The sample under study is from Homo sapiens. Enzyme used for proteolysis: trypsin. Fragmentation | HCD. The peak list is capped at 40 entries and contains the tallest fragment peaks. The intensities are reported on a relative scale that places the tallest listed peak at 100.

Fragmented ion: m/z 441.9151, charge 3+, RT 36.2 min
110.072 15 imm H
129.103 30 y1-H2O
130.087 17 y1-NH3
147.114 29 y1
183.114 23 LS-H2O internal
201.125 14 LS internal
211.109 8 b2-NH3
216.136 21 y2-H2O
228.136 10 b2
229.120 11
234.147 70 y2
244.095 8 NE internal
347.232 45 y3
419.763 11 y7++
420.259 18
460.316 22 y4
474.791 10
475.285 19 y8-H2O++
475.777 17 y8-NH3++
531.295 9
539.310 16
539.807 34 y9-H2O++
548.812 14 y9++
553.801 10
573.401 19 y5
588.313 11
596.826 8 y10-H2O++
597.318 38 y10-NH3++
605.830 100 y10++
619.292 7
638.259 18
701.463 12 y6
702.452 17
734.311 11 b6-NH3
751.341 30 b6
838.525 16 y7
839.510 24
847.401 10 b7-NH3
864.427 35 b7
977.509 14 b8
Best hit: LNEQ[Deamidated]HQLILSK
Certainty: 80%
Close rivals: LNEQHQ[Deamidated]LILSK (10%); LN[Deamidated]EQHQLILSK (5%)
Too few site-determining ions to place the modification firmly.
Observed mass: 1322.723 Da